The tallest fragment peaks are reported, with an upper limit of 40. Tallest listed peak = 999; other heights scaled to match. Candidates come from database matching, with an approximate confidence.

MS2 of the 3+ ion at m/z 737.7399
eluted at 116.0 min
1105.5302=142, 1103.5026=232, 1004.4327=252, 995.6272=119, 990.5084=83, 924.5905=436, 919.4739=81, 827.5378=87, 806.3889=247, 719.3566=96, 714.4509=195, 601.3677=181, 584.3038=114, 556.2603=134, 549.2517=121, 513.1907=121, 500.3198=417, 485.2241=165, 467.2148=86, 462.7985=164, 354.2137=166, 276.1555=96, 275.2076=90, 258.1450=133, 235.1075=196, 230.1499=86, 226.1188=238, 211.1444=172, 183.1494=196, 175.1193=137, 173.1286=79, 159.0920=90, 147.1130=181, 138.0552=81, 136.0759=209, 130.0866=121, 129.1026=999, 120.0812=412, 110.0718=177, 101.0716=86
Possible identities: {"N(+0.98)FTKPQDGDVIAPLITPQKK": "80%", "NFTKPQ(+0.98)DGDVIAPLITPQKK": "20%"}
Too few site-determining ions to place the modification firmly.
Source protein: Deoxynucleoside triphosphate triphosphohydrolase SAMHD1 (SAMHD1, Q9Y3Z3); Residues: 577-596
Interpreted peaks for the leading candidate: y1 = 147.1130, y2 = 275.2076, y4 = 500.3198, y5 = 601.3677, y6 = 714.4509, y7 = 827.5378, y8 = 924.5905, y8^2+ = 462.7985, y9 = 995.6272, b9 = 1004.4327, b10 = 1103.5026, y1-18 = 129.1026, y1-17 = 130.0866, a2 = 235.1075, PL-28 internal = 183.1494, PL internal = 211.1444, PQ internal = 226.1188, TK internal = 230.1499, KPQ internal = 354.2137, PQDGD internal = 513.1907, imm Q = 101.0716, imm F = 120.0812

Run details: organism=Homo sapiens. Sample details: material: peripheral blood mononuclear cells; treatment: inflammatory stimulation; extract: cytoplasmic protein fraction; method: Q Exactive, shotgun LC-MS/MS. Proteins were proteolysed with trypsin. MS/MS fragmentation: HCD.